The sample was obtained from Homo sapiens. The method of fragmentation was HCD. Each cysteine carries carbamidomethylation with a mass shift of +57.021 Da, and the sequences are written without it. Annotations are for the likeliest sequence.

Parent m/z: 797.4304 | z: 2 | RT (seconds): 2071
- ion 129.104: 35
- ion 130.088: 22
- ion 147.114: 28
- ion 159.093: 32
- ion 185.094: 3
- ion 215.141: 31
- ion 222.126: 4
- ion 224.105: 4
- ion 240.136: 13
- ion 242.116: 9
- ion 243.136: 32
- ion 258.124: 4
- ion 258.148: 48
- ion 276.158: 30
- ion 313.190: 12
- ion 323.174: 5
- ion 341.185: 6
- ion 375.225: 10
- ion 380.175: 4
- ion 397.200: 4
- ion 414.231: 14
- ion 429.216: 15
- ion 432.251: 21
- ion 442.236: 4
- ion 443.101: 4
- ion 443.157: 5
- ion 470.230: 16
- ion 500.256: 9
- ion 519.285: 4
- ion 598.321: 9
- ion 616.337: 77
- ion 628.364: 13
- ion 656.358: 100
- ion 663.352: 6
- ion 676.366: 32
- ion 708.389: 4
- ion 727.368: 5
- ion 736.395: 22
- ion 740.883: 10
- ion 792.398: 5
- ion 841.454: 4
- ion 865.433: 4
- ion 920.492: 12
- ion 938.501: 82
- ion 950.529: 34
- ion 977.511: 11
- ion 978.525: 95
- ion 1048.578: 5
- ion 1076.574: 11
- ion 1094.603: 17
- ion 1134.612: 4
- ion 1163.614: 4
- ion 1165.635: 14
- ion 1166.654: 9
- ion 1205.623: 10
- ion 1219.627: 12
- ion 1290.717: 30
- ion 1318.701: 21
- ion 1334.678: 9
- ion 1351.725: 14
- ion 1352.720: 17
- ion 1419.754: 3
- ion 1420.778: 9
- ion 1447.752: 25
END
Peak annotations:
129.104: y1-H2O
130.088: y1-NH3
147.114: y1
159.093: Imm-W
185.094: internal PS
215.141: a2
224.105: internal PSG-H2O
242.116: internal PSG
243.136: b2
258.124: internal WA
258.148: y2-H2O
276.158: y2
323.174: internal PPQ
341.185: internal PSGV
375.225: y3
414.231: internal WAR
429.216: b3
432.251: y4
470.230: internal PSGVE
500.256: b4
519.285: y5
598.321: y6-H2O
616.337: y6
628.364: a5
656.358: b5
676.366: y12 2+
727.368: y7-NH3
736.395: b6-NH3
740.883: y13 2+
841.454: y8
920.492: y9-H2O
938.501: y9
950.529: a8
978.525: b8
1094.603: y10
1165.635: y11
1219.627: b11
1318.701: b12
1351.725: y12
1352.720: y12 isotope
1419.754: a13
1447.752: b13
Peptide: IEWARPPQPSGVEK - very strong, 99%
Theoretical neutral mass: 1592.8311 Da
Source protein: Sulfotransferase 1C2 (SULT1C2, O00338)
Species: Homo sapiens
Residues the ladder does not order: P7-Q8